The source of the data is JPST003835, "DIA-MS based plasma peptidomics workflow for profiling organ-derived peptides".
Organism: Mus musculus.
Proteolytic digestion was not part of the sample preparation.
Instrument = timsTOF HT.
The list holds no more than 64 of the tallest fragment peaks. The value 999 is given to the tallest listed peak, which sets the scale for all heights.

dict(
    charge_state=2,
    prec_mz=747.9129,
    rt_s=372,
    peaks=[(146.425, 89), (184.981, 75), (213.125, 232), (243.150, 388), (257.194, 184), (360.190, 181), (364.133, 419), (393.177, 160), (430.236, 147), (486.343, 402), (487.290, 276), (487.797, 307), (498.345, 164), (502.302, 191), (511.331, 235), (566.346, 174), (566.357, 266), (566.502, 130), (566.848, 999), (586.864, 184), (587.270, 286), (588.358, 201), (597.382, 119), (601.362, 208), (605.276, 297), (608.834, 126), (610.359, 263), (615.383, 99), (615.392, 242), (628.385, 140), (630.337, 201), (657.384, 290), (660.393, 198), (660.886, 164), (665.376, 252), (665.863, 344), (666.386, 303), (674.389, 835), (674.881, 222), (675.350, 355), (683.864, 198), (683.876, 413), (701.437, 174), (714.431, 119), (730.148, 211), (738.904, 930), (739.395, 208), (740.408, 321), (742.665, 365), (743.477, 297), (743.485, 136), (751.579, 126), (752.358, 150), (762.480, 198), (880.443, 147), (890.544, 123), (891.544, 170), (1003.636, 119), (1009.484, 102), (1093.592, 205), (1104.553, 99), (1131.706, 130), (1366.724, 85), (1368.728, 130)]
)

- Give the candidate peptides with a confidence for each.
  * KKTKEKFLQSEE, 99%

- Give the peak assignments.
  257.194 b2, 364.133 y3, 486.343 b4, 487.290 int KTKE, 566.346 b9^2+, 587.270 y5-H2O, 597.382 b5-H2O, 601.362 b10-NH3^2+, 605.276 y5, 615.383 b5, 665.376 b11-H2O^2+, 665.863 b11-NH3^2+, 674.389 b11^2+, 675.350 y11-NH3^2+, 683.864 y11^2+, 738.904 precursor-H2O^2+, 739.395 precursor-NH3^2+, 743.477 b6, 752.358 y6, 880.443 y7, 890.544 b7, 1003.636 b8, 1009.484 y8, 1131.706 b9, 1366.724 y11

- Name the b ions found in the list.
  b2, b4, b5, b6, b7, b8, b9 and b11.

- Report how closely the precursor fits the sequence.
  The calculated m/z comes out at 747.9118, for an error of +1.5 ppm.